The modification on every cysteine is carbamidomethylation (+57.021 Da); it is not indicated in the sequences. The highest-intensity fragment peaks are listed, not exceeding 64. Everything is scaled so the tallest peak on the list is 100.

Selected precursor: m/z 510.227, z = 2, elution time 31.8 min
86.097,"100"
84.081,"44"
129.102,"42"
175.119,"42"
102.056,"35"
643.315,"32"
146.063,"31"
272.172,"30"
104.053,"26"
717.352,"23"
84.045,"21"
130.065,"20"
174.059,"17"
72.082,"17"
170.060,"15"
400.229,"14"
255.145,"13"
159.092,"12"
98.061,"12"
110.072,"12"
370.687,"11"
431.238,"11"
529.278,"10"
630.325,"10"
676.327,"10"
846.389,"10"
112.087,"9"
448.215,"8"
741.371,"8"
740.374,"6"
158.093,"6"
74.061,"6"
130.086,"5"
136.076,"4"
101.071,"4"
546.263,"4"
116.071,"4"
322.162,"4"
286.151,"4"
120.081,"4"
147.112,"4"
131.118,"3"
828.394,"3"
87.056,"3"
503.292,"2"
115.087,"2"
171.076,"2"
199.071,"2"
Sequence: (ac)-MESTEQPR
Certainty: very high
Modifications: acetylation on the N-terminus
Molecular formula: C40H66N12O17S
Theoretical neutral mass: 1018.4390 Da
Matched intensity: 43%
Backbone bonds with an ion: 7 of 7
From protein: Sorting nexin 1 (SNX1, Q9FG38)
Location: 1-8
Protein's organism: Arabidopsis thaliana
Order not fixed by the main ion series: none
Peaks accounted for: imm T = 74.061 | imm E-H2O = 84.045 | imm Q = 101.071 | imm E = 102.056 | imm M = 104.053 | imm R-NH3 = 112.087 | a1 = 146.063 | y1-NH3 = 158.093 | b1 = 174.059 | y1 = 175.119 | y2-NH3 = 255.145 | y2 = 272.172 | y3 = 400.229 | y4 = 529.278 | y5 = 630.325 | y6 = 717.352 | y7-H2O = 828.394 | y7 = 846.389

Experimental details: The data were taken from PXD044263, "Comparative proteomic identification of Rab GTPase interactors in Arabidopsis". The sample was prepared from Arabidopsis thaliana. Experimental condition: strain: Col-0; material: roots; treatment: naphthyl acetic acid; dose: 5 µM; time: 3 days after treatment (17 days growth); medium: 0.3x Murashige and Skoog, 1% sucrose, liquid; extract: anti-GFP co-immunoprecipitation of crosslinked microsomes. The digest was prepared with trypsin. The measurements were made on Q Exactive.